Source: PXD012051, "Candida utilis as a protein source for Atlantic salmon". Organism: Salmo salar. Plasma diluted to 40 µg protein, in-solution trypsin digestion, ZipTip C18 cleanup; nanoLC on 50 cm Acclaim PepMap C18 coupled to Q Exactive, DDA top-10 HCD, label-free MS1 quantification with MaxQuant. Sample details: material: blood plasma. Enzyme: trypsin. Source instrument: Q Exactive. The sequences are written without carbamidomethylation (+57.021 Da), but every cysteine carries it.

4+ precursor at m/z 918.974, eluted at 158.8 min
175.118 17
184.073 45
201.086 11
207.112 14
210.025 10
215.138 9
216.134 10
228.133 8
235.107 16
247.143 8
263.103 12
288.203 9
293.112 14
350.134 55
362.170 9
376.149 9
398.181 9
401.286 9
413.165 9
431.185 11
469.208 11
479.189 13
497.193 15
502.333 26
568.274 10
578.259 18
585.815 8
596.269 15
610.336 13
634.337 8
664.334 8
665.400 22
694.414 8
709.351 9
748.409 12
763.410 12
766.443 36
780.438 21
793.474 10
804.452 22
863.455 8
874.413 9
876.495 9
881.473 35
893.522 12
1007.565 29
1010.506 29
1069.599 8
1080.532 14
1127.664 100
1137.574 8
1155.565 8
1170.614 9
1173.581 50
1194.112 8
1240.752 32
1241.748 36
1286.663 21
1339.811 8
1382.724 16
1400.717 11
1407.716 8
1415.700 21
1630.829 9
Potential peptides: {"LPWNVGLLNYETIAEETVSKEIYEDTYTLLR": 0.99}
Formula: C168H258N38O54 | Theoretical neutral mass: 3671.8611 Da | Intensity explained: 45% | Taxon: Salmo salar | Precursor neutral mass: 3671.867 Da | Residues the ladder does not order: L1-V5, G6-L7, Y10-T12, A14-V18, S19-K20
Peaks accounted for:
ion	m/z
y1	175.12
int(AE)	201.09
int(TI)	215.14
int(SK)	216.13
int(LN)	228.13
y2	288.20
int(YE)	293.11
int(PWN)	398.18
y3	401.29
y4	502.33
b5	610.34
y5	665.40
b7-NH3	763.41
y6	766.44
b7	780.44
y7-H2O	863.46
b8-NH3	876.50
y7	881.47
b8	893.52
b9	1007.57
y8	1010.51
y18++	1080.53
y9-H2O	1155.57
y9	1173.58
b21++	1194.11
y10	1286.66
b12	1400.72
y11	1415.70
y13	1630.83